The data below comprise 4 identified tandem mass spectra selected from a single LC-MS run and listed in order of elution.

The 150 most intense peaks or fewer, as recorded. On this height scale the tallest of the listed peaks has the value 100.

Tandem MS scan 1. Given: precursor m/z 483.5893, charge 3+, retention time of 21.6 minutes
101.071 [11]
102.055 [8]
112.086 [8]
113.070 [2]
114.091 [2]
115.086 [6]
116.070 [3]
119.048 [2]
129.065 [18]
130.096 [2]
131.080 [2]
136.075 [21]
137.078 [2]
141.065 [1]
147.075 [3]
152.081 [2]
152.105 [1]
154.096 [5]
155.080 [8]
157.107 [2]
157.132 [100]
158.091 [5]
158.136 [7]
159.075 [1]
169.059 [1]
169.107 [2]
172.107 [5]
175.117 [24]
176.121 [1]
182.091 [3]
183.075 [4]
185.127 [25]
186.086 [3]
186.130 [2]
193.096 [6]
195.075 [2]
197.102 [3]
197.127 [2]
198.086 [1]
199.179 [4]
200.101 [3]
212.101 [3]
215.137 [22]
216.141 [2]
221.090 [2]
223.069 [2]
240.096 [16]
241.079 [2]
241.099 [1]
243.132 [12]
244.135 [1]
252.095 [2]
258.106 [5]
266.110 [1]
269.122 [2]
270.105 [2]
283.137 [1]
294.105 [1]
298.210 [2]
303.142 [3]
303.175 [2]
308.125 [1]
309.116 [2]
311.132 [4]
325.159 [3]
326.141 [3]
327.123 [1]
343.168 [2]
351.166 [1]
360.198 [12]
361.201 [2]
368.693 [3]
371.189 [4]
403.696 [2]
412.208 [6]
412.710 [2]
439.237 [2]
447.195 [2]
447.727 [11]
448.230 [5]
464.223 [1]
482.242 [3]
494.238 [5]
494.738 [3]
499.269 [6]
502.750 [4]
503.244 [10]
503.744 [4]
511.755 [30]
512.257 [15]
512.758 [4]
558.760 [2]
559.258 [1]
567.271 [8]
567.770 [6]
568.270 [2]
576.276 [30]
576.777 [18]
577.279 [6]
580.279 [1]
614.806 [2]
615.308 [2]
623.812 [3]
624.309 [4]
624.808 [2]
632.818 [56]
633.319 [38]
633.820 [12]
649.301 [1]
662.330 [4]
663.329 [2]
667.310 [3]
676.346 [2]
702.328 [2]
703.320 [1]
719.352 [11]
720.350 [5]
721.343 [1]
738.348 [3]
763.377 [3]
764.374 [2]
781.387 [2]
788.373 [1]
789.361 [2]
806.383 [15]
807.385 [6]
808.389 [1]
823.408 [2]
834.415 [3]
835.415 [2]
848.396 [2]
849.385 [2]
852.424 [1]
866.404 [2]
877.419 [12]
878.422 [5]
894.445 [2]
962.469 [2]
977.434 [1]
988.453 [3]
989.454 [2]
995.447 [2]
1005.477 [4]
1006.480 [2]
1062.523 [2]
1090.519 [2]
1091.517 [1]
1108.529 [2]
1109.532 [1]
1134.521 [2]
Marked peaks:
175.117: y(1)
303.175: y(2)
360.198: y(3)
368.693: y(6)^2
823.408: y(7)
412.208: y(7)^2
894.445: y(8)
447.727: y(8)^2
511.755: y(9)^2
576.276: y(10)^2
632.818: y(11)^2
185.127: b(2)
298.210: b(3)
157.107: y(1)-H2O
158.091: y(1)-NH3
343.168: y(3)-NH3
499.269: y(4)-NH3
662.330: y(5)-NH3
719.352: y(6)-NH3
806.383: y(7)-NH3
403.696: y(7)-NH3^2
877.419: y(8)-NH3
1005.477: y(9)-NH3
502.750: y(9)-H2O^2
503.244: y(9)-NH3^2
1134.521: y(10)-NH3
567.271: y(10)-H2O^2
623.812: y(11)-H2O^2
624.309: y(11)-NH3^2
157.132: a(2)
131.080: internal-AS-CO
141.065: internal-AS-H2O
159.075: internal-AS
172.107: internal-QA-CO
186.086: internal-GQ
193.096: internal-GY-CO
200.101: internal-QA
215.137: internal-LE-CO
221.090: internal-GY
240.096: internal-EQ-H2O
243.132: internal-LE
258.106: internal-EQ
371.189: internal-LEQ
464.223: internal-SGYR
101.071: imm Q
102.055: imm E
112.086: imm R-NH3
136.075: imm Y
137.078: imm Y iso1
158.136: a(2) iso1
176.121: y(1) iso1
186.130: b(2) iso1
216.141: internal-LE-CO iso1
241.099: internal-EQ-H2O iso1
244.135: internal-LE iso1
361.201: y(3) iso1
412.710: y(7)^2 iso1
448.230: y(8)^2 iso1
503.744: y(9)-NH3^2 iso1
512.257: y(9)^2 iso1
512.758: y(9)^2 iso2
567.770: y(10)-H2O^2 iso1
568.270: y(10)-H2O^2 iso2
576.777: y(10)^2 iso1
577.279: y(10)^2 iso2
624.808: y(11)-NH3^2 iso1
633.319: y(11)^2 iso1
633.820: y(11)^2 iso2
663.329: y(5)-NH3 iso1
720.350: y(6)-NH3 iso1
807.385: y(7)-NH3 iso1
808.389: y(7)-NH3 iso2
878.422: y(8)-NH3 iso1
1006.480: y(9)-NH3 iso1
Putative IDs:
  AILEQASGYRGQR (confidence 99%)
Mass error: -4.9 ppm | Intensity explained: 78% | Bond coverage: 9 of 12 | Protein match: Large ribosomal subunit protein bL20 (rplT, O88058)

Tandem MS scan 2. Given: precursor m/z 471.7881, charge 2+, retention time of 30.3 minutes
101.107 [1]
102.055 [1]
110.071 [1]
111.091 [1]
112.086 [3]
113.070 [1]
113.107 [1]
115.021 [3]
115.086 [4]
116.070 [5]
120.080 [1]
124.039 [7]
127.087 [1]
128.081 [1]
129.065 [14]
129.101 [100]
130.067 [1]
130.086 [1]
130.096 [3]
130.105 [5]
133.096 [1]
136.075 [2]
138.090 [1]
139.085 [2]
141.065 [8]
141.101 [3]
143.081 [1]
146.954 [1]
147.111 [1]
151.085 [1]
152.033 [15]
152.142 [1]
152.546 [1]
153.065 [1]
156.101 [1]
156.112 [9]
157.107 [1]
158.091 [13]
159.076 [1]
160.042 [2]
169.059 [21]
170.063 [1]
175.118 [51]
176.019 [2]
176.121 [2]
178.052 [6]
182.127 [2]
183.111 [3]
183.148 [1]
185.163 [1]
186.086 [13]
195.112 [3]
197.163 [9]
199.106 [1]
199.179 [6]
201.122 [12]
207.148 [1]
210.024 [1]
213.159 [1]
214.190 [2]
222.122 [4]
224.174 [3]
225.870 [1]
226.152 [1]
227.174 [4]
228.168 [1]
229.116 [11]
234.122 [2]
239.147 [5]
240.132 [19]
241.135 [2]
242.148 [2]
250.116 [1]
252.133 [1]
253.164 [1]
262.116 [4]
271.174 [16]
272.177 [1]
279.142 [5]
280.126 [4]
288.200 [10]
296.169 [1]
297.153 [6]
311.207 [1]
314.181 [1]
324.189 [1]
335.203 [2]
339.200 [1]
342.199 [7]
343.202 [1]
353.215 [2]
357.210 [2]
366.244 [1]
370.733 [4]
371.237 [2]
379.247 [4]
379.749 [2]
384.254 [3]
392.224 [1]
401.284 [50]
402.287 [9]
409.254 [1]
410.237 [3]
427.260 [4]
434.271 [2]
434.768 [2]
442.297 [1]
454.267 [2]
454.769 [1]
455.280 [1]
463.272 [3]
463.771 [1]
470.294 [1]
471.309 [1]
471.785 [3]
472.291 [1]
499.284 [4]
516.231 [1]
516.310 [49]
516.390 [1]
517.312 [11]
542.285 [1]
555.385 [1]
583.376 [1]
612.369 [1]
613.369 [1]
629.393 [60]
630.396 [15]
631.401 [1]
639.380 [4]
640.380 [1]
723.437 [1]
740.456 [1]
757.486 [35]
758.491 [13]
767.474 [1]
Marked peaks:
175.118: y(1)
288.200: y(2)
401.284: y(3)
516.310: y(4)
629.393: y(5)
757.486: y(6)
379.247: y(6)^2
186.086: b(2)
314.181: b(3)
427.260: b(4)
542.285: b(5)
157.107: y(1)-H2O
271.174: y(2)-NH3
384.254: y(3)-NH3
499.284: y(4)-NH3
612.369: y(5)-NH3
740.456: y(6)-NH3
370.733: y(6)-NH3^2
434.271: y(7)-H2O^2
169.059: b(2)-NH3
296.169: b(3)-H2O
297.153: b(3)-NH3
409.254: b(4)-H2O
410.237: b(4)-NH3
158.091: a(2)
463.272: precursor-NH3^2
471.785: precursor^2
199.179: internal-IL-CO
201.122: internal-ID-CO
227.174: internal-IL
229.116: internal-ID
342.199: internal-IDI
357.210: internal-KID
455.280: internal-IDIL
470.294: internal-KIDI
101.107: imm K
112.086: imm R-NH3
170.063: b(2)-NH3 iso1
176.121: y(1) iso1
272.177: y(2)-NH3 iso1
343.202: internal-IDI iso1
371.237: y(6)-NH3^2 iso1
379.749: y(6)^2 iso1
402.287: y(3) iso1
463.771: precursor-NH3^2 iso1
472.291: precursor^2 iso1
517.312: y(4) iso1
613.369: y(5)-NH3 iso1
630.396: y(5) iso1
631.401: y(5) iso2
758.491: y(6) iso1
Putative IDs:
  GQKIDILR (confidence 99%)
Mass error: -4.4 ppm | Intensity explained: 60% | Bond coverage: 6 of 7 | Protein match: Large ribosomal subunit protein bL21 (rplU, Q9L1I0)

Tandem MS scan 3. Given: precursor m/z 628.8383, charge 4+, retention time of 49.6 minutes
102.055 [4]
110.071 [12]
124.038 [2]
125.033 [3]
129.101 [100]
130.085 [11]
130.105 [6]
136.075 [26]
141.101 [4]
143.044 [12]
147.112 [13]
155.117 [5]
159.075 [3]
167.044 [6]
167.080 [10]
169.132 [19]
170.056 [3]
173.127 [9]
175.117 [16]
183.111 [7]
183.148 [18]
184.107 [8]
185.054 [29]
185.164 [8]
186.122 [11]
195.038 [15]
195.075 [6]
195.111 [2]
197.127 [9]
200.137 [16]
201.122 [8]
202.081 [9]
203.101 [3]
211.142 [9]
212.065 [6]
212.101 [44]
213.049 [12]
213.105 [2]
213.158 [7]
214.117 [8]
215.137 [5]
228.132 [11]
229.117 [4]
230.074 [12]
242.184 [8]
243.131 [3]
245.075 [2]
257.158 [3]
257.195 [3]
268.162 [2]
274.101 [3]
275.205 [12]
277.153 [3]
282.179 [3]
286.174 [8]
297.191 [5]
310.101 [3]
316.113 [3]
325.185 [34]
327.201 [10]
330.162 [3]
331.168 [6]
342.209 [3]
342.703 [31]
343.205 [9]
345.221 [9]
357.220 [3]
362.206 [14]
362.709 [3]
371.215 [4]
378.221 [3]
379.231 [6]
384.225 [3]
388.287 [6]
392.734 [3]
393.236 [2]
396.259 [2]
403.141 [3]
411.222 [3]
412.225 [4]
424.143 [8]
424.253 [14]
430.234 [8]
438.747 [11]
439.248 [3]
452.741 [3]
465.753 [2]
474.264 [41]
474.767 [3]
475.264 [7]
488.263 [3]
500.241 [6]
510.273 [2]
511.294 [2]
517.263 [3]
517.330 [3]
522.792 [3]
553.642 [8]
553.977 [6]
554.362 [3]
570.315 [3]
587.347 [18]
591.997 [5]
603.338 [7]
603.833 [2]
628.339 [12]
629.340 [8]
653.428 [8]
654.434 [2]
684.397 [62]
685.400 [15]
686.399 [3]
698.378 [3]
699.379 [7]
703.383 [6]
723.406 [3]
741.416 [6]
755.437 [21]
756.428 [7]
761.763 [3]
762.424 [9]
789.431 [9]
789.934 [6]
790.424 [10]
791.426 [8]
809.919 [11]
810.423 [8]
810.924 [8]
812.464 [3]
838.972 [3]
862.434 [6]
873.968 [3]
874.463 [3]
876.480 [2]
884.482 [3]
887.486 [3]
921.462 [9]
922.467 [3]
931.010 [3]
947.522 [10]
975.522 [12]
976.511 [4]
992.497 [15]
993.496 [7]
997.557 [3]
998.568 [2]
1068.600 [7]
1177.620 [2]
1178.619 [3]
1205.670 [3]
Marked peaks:
147.112: y(1)
275.205: y(2)
388.287: y(3)
517.330: y(4)
703.383: y(6)
790.424: y(7)
921.462: y(8)
992.497: y(9)
1177.620: y(11)
809.919: y(16)^2
873.968: y(17)^2
761.763: y(22)^3
230.074: b(2)
129.101: y(1)-H2O
130.085: y(1)-NH3
257.195: y(2)-H2O
212.065: b(2)-H2O
213.049: b(2)-NH3
310.101: b(3)-NH3
424.143: b(4)-NH3
876.480: b(8)-H2O
438.747: b(8)-H2O^2
202.081: a(2)
102.055: imm E
130.105: y(1)-H2O iso1
439.248: b(8)-H2O^2 iso1
791.426: y(7) iso1
810.423: y(16)^2 iso1
810.924: y(16)^2 iso2
874.463: y(17)^2 iso1
922.467: y(8) iso1
993.496: y(9) iso1
1178.619: y(11) iso1
Putative IDs:
  DNPNLVIKGGVLDGKAMSADEIKK (confidence 90%)
Mass error: -5.0 ppm | Intensity explained: 25% | Bond coverage: 12 of 23 | Protein match: Large ribosomal subunit protein uL10 (rplJ, P41103)

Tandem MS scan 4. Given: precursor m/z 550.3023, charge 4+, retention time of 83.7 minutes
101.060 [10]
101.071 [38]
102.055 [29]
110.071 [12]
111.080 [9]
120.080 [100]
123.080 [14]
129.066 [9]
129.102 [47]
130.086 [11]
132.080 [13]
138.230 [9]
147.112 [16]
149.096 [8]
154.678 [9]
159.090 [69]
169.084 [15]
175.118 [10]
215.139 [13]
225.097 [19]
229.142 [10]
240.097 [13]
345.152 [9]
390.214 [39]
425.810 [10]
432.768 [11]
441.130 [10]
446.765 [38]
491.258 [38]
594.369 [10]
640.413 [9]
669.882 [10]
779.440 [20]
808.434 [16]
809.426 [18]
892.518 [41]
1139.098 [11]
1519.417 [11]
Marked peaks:
147.112: y(1)
390.214: y(3)
491.258: y(4)
808.434: y(7)
779.440: b(7)
892.518: b(8)
446.765: b(8)^2
129.102: y(1)-H2O
130.086: y(1)-NH3
215.139: internal-IT
225.097: internal-SH
345.152: internal-TGW
101.071: imm Q
102.055: imm E
110.071: imm H
120.080: imm F
159.090: imm W
Putative IDs:
  IKSHIAEILQQEGFITGWK (confidence 90%)
Mass error: -4.3 ppm | Intensity explained: 71% | Bond coverage: 6 of 18 | Protein match: Small ribosomal subunit protein uS8 (rpsH, P49399)

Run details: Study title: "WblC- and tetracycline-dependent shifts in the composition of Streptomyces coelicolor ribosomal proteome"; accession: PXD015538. Sample species: Streptomyces coelicolor A3(2). The study tests whether the antibiotic-responsive transcription factor WblC (WhiB7) changes the protein composition of ribosomes during tetracycline stress in Streptomyces coelicolor. 70S ribosome fractions from untreated wild type, tetracycline-treated wild type and tetracycline-treated ΔwblC cells were compared by label-free quantitative proteomics. Sample details: strain: A3(2); material: 70S ribosome fraction; genotype: wblC deletion mutant; treatment: tetracycline; dose: 0.25 µg/ml; time: 2 h. For digestion, trypsin was used. These are HCD spectra acquired on Q Exactive.